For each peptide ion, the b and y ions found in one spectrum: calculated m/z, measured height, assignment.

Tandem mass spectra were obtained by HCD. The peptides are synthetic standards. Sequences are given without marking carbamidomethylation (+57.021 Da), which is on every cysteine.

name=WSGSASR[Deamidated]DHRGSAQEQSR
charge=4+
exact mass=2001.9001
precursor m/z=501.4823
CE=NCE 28
> 262.151	80 = y2
> 274.119	60 = b2
> 385.859	50 = y10^3
> 390.210	230 = y3
> 424.201	150 = y11^3
> 489.209	50 = b5
> 505.573	70 = y13^3
> 509.755	140 = y9^2
> 519.252	300 = y4
> 529.252	140 = y14^3
> 558.263	390 = y15^3
> 571.260	130 = b10^2
> 577.270	999 = y16^3
> 578.284	979 = y10^2
> 606.281	899 = y17^3
> 635.798	509 = y11^2
> 647.311	60 = y5
> 714.340	160 = y12^2
> 757.856	320 = y13^2
> 793.375	140 = y14^2
END

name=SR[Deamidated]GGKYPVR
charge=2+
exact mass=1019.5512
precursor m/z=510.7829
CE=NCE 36
> 175.119	160 = y1
> 245.124	40 = b2
> 331.703	30 = y5^2
> 360.214	40 = y6^2
> 371.240	310 = y3
> 388.724	210 = y7^2
> 534.303	340 = y4
> 662.398	50 = y5
> 719.420	110 = y6
> 776.441	999 = y7
END

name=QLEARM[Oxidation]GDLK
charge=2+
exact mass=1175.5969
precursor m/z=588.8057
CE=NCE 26
> 147.113	190 = y1
> 242.150	80 = b2
> 260.197	999 = y2
> 371.193	40 = b3
> 403.713	20 = y7^2
> 432.245	20 = y4
> 459.211	20 = b8^2
> 468.234	30 = y8^2
> 515.753	60 = b9^2
> 524.776	40 = y9^2
> 579.281	30 = y5
> 735.382	20 = y6
> 806.419	80 = y7
> 917.415	589 = b8
> 935.461	130 = y8
> 1030.499	100 = b9
> 1048.546	30 = y9
END

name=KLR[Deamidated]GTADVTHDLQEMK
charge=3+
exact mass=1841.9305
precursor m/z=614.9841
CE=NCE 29
> 147.113	180 = y1
> 242.186	80 = b2
> 278.153	360 = y2
> 407.196	20 = y3
> 450.716	260 = y7^2
> 501.240	180 = y8^2
> 550.774	300 = y9^2
> 598.307	90 = b11^2
> 608.287	40 = y10^2
> 643.806	30 = y11^2
> 648.339	120 = y5
> 654.849	80 = b12^2
> 694.330	30 = y12^2
> 718.878	100 = b13^2
> 722.840	999 = y13^2
> 743.405	180 = b7
> 763.365	260 = y6
> 783.400	300 = b14^2
> 801.383	70 = y14^2
> 842.473	30 = b8
> 848.920	40 = b15^2
> 857.925	130 = y15^2
> 900.424	250 = y7
> 943.521	60 = b9
> 1001.472	150 = y8
> 1444.674	30 = y13
END

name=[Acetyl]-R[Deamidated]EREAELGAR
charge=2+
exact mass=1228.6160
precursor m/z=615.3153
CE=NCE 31
> 175.119	759 = y1
> 200.103	200 = b1
> 246.156	70 = y2
> 303.178	509 = y3
> 416.262	809 = y4
> 451.246	649 = y8^2
> 515.767	100 = y9^2
> 545.304	110 = y5
> 614.289	90 = b4
> 616.341	999 = y6
> 745.384	509 = y7
> 814.369	769 = b6
> 927.453	200 = b7
> 984.474	280 = b8
> 1055.512	240 = b9
END

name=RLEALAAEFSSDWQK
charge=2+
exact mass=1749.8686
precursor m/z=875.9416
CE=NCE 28
> 147.113	170 = y1
> 275.171	200 = y2
> 399.235	60 = b3
> 461.251	340 = y3
> 501.274	40 = b9^2
> 544.790	40 = b10^2
> 583.356	110 = b5
> 654.393	120 = b6
> 663.310	60 = y5
> 725.430	190 = b7
> 750.342	120 = y6
> 802.889	50 = b14^2
> 854.473	370 = b8
> 897.410	140 = y7
> 1001.541	180 = b9
> 1026.453	40 = y8
> 1088.573	130 = b10
> 1097.490	60 = y9
> 1175.605	100 = b11
> 1290.632	999 = b12
> 1476.712	330 = b13
> 1604.770	180 = b14
END

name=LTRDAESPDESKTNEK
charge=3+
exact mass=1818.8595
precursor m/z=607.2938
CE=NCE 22
> 147.113	140 = y1
> 310.174	40 = y5^2
> 353.690	390 = y6^2
> 387.193	130 = b7^2
> 418.211	460 = y7^2
> 491.246	150 = y4
> 493.233	160 = b9^2
> 524.251	839 = y9^2
> 557.754	150 = b10^2
> 567.767	999 = y10^2
> 619.341	70 = y5
> 667.807	160 = y12^2
> 686.347	599 = b6
> 706.373	170 = y6
> 773.379	549 = b7
> 835.416	60 = y7
> 837.384	240 = b15^2
> 950.443	60 = y8
> 985.458	140 = b9
> 1047.495	80 = y9
> 1114.501	80 = b10
END

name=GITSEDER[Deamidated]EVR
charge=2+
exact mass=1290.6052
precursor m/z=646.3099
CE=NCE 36
> 171.113	999 = b2
> 175.119	599 = y1
> 272.160	260 = b3
> 274.187	689 = y2
> 403.230	480 = y3
> 560.315	160 = y4
> 689.358	290 = y5
> 804.385	420 = y6
> 933.427	280 = y7
> 1020.459	330 = y8
> 1121.507	260 = y9
END

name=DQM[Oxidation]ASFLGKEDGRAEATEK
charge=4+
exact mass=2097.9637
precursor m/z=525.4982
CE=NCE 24
> 147.113	20 = y1
> 244.093	240 = b2
> 391.128	50 = b3
> 430.881	40 = y12^3
> 431.225	340 = y8^2
> 462.165	10 = b4
> 468.576	30 = y13^3
> 488.738	20 = y9^2
> 517.599	50 = y14^3
> 546.609	150 = y15^3
> 553.260	50 = y10^2
> 570.288	500 = y16^3
> 617.307	10 = y11^2
> 619.300	999 = y17^3
> 619.772	70 = b11^2
> 645.818	90 = y12^2
> 661.986	10 = y18^3
> 696.266	10 = b6
> 702.360	30 = y13^2
> 775.894	20 = y14^2
> 819.410	30 = y15^2
END

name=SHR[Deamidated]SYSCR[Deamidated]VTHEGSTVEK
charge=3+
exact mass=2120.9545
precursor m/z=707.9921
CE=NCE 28
> 147.113	160 = y1
> 225.098	999 = b2
> 276.155	130 = y2
> 382.183	140 = b3
> 443.717	130 = y8^2
> 494.241	50 = y9^2
> 543.775	120 = y10^2
> 620.325	70 = y6
> 745.849	70 = y13^2
> 749.368	140 = y7
> 827.380	50 = y14^2
> 870.896	529 = y15^2
> 886.427	70 = y8
> 949.439	210 = y16^2
> 987.474	240 = y9
> 988.432	140 = b17^2
> 1086.543	190 = y10
END

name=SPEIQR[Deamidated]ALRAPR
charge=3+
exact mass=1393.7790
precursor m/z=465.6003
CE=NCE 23
> 185.092	206 = b2
> 306.701	16 = y5^2
> 314.135	174 = b3
> 342.219	63 = y6^2
> 420.762	111 = y7^2
> 427.219	48 = b4
> 484.791	555 = y8^2
> 541.333	650 = y9^2
> 605.854	999 = y10^2
> 654.381	111 = y11^2
END

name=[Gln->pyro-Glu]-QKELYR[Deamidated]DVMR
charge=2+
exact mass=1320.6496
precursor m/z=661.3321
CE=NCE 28
> 175.119	260 = y1
> 240.134	569 = b2
> 306.159	170 = y2
> 323.166	80 = b5^2
> 369.177	500 = b3
> 405.228	370 = y3
> 482.261	490 = b4
> 520.255	999 = y4
> 645.324	330 = b5
> 677.340	529 = y5
> 840.403	789 = y6
> 917.436	40 = b7
> 953.487	340 = y7
> 1082.530	200 = y8
END